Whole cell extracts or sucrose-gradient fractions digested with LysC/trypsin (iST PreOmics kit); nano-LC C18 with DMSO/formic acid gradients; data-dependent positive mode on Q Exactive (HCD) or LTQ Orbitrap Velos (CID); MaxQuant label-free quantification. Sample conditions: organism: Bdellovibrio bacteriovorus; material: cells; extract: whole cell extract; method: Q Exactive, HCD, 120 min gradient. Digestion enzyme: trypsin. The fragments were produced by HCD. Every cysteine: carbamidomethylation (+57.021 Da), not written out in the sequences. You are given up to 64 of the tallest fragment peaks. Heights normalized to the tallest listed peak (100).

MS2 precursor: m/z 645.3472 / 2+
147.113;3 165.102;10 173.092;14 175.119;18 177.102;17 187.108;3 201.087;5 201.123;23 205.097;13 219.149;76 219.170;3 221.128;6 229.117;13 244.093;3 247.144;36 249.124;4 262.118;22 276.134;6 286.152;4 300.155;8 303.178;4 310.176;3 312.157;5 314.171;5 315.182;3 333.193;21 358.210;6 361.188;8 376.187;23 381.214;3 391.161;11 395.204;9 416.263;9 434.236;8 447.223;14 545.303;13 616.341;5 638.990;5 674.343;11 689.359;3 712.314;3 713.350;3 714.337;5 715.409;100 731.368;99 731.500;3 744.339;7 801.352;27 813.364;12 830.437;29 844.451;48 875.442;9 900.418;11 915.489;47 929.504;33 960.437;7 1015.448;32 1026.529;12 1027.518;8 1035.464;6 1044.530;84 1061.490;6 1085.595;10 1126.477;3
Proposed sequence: GFGVVDPAISTAR, confident, 99%
Elemental formula: C57H92N16O18; Calculated monoisotopic mass: 1288.6776 Da; Precursor mass error: +1.8 ppm; Share of listed intensity explained: 37%; Protein match: PilZ domain-containing protein (B9G79_06625, A0A1Z3N715); Organism: Bdellovibrio bacteriovorus; Observed mass: 1288.680 Da; Order not shown by the fragments: G1-F2, P7-I9, S10-T11
Fragment annotation: 175.119 -> y1+, 434.236 -> y4+, 715.409 -> y7+, 358.210 -> y7++, 830.437 -> y8+, 929.504 -> y9+, 1085.595 -> y11+, 205.097 -> b2+, 262.118 -> b3+, 361.188 -> b4+, 1044.530 -> b11+, 1026.529 -> b11-H2O+, 177.102 -> a2+, 333.193 -> a4+, 312.157 -> internal VDP, 314.171 -> internal VVD